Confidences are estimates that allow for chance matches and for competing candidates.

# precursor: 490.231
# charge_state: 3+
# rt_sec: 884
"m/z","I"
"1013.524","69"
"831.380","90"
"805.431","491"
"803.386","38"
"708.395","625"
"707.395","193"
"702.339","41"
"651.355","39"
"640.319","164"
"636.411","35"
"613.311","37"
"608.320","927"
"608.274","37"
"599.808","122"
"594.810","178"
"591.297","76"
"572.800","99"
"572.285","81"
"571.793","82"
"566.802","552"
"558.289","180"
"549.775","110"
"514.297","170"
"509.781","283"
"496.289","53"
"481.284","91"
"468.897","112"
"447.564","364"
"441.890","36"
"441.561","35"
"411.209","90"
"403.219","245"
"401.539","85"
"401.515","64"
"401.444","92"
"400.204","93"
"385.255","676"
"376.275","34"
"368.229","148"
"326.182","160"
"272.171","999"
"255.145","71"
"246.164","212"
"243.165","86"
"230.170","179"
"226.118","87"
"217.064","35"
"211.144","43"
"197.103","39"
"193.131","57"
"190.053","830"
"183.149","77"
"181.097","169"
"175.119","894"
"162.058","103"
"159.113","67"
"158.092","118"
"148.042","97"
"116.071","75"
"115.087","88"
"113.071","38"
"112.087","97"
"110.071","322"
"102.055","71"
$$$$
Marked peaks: 608.32: y11-CH4SO²⁺ | 175.12: y1 | 190.05: b1 | 385.26: y3 | 566.80: y10²⁺ | 805.43: y7 | 110.07: Imm-H | 509.78: y9²⁺ | 403.22: y7²⁺ | 558.29: y10-NH3²⁺ | 514.30: y4 | 640.32: y11²⁺ | 326.18: y5²⁺ | 368.23: y3-NH3 | 158.09: y1-NH3 | 468.90: prec-CH4SO³⁺ | 162.06: a1 | 112.09: Imm-R-NH3 | 183.15: int(PL-CO) | 102.06: Imm-E | 193.13: y3²⁺ | 496.29: y4-H2O | 211.14: int(PL) | 651.36: y5
Best candidate: (ac)-M(ox)M(ox)NGRPGHEPLR (confident, 99%)
Mods: acetylation on the N-terminus, oxidation on M1 and oxidation on M2; Chemical formula: C59H97N21O19S2; Monoisotopic mass: 1467.6711 Da; Bond coverage: 8 of 11; Source protein: NADH dehydrogenase [ubiquinone] 1 subunit C2 (Ndufc2, A6I691); Protein positions: 1-12; Taxon: Rattus norvegicus

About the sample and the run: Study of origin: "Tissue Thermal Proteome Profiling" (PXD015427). The origin of the sample is Rattus norvegicus. Thermal proteome profiling is applied to tissues from animals dosed with the histone deacetylase inhibitor panobinostat, and to whole blood, to map proteome-wide thermal stability and organ-specific target and off-target engagement. Samples heated across a temperature range are multiplexed with TMT10 labels, so each run holds several temperature points. Digested with trypsin. Measured on Q Exactive (HCD).